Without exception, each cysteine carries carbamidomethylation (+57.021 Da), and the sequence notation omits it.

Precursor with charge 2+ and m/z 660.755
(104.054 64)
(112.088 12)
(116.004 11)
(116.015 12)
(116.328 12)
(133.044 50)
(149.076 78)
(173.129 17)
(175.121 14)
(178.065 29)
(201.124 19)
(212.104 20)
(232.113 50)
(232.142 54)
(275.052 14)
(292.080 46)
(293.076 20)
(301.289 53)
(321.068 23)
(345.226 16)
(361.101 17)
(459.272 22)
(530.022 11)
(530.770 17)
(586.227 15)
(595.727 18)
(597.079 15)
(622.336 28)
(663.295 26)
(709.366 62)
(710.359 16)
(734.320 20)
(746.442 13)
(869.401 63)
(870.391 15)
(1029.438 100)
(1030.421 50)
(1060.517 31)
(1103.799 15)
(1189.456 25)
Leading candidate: MCCCSYNIGR
Certainty: confident
Modifications: only the fixed ones; Calculated mass: 1319.4879 Da; Intensity explained: 54%; Protein's organism: Homo sapiens; Residues whose order the peaks leave open: none
Fragment annotation:
(104.054 64) <immonium M>
(112.088 12) <immonium R-NH3>
(116.004 11) <?>
(116.015 12) <?>
(116.328 12) <?>
(133.044 50) <immonium C(cam)>
(149.076 78) <?>
(173.129 17) <?>
(175.121 14) <y_1>
(178.065 29) <?>
(201.124 19) <?>
(212.104 20) <?>
(232.113 50) <?>
(232.142 54) <y_2>
(275.052 14) <?>
(292.080 46) <b_2>
(293.076 20) <internal CC-CO>
(301.289 53) <?>
(321.068 23) <internal CC>
(345.226 16) <y_3>
(361.101 17) <?>
(459.272 22) <y_4>
(530.022 11) <?>
(530.770 17) <?>
(586.227 15) <y_9-H2O++>
(595.727 18) <?>
(597.079 15) <?>
(622.336 28) <y_5>
(663.295 26) <?>
(709.366 62) <y_6>
(710.359 16) <y_6 isotope>
(734.320 20) <?>
(746.442 13) <?>
(869.401 63) <y_7>
(870.391 15) <y_7 isotope>
(1029.438 100) <y_8>
(1030.421 50) <?>
(1060.517 31) <?>
(1103.799 15) <?>
(1189.456 25) <y_9>

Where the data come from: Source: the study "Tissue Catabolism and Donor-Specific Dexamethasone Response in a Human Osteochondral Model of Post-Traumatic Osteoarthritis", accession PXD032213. Source organism: Homo sapiens. Experimental condition: material: explant culture medium; clinical group: normal (Collins grade 0-1); treatment: no treatment; time: pooled medium days 3-21; medium: low-glucose phenol red-free DMEM. The proteins had been digested by trypsin. How were the spectra acquired? On Q Exactive HF-X, using HCD.